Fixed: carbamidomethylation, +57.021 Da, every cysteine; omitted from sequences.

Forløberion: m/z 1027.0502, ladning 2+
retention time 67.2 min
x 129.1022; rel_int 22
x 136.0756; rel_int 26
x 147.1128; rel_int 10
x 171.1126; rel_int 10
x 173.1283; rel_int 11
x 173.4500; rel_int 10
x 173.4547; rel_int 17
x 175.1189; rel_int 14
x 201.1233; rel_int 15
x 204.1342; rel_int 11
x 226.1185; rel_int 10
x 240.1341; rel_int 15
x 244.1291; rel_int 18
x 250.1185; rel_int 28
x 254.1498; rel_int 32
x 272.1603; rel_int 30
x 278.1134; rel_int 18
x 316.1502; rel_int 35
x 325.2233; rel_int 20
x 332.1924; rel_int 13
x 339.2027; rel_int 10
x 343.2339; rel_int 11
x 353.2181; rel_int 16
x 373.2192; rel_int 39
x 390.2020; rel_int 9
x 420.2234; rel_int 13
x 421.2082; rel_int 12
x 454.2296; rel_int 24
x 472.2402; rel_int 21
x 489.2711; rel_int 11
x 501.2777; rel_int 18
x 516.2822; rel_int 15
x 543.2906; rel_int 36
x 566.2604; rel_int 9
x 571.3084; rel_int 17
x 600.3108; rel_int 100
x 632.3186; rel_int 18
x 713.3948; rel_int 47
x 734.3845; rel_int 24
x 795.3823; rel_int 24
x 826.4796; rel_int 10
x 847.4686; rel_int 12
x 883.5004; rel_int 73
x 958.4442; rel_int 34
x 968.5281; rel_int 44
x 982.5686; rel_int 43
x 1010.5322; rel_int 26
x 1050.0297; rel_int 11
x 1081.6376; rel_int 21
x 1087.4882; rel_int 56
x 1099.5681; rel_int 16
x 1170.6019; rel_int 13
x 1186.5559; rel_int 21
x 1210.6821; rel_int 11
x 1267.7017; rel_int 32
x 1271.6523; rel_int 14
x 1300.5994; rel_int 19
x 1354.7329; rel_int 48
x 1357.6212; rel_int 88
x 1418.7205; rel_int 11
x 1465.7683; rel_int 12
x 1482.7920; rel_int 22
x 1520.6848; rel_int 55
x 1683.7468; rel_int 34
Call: GVSLDVQSGEVVGLLGPNGAGK
Confidence: 0.99
Could also be: none found
Modified residues: none; Chemical formula: C88H149N25O31; Calculated monoisotopic mass: 2052.0851 Da; Precursor error: +0.3 ppm; Intensity explained: 44%; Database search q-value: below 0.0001; Taxon: Sulfurospirillum multivorans; Residues the ladder does not order: G1-S3, L4-D5, P17-N18, G19-A20
Marked peaks: 147.1128: y1 | 204.1342: y2 | 332.1924: y4 | 543.2906: y6 | 600.3108: y7 | 713.3948: y8 | 826.4796: y9 | 883.5004: y10 | 982.5686: y11 | 1081.6376: y12 | 1210.6821: y13 | 1267.7017: y14 | 1354.7329: y15 | 1482.7920: y16 | 244.1291: b3 | 472.2402: b5 | 571.3084: b6 | 1170.6019: b12 | 1465.7683: y16-NH3 | 226.1185: b3-H2O | 339.2027: b4-H2O | 454.2296: b5-H2O | 129.1022: a2 | 173.1283: int(SL-CO) | 201.1233: int(SL) | 316.1502: int(SLD)
Likely co-fragmented peptide: IGTVYYGNVEYYMQPTR (2+), giving 171.1126: b2 | 175.1189: y1 | 272.1603: b3 | 373.2192: y3 | 501.2777: y4 | 632.3186: y5 | 795.3823: y6 | 958.4442: y7 | 1087.4882: y8 | 1186.5559: y9 | 1300.5994: y10 | 1357.6212: y11 | 1520.6848: y12 | 1683.7468: y13

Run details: Organisms in this study: Sulfurospirillum multivorans and Sulfurospirillum cavolei NBRC 109482. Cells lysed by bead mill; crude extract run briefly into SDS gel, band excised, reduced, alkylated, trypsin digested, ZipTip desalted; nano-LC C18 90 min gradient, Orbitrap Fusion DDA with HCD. Sample conditions: material: cells; extract: crude extract, short SDS gel cleanup. Proteins were digested with trypsin. Setup: Orbitrap Fusion, HCD.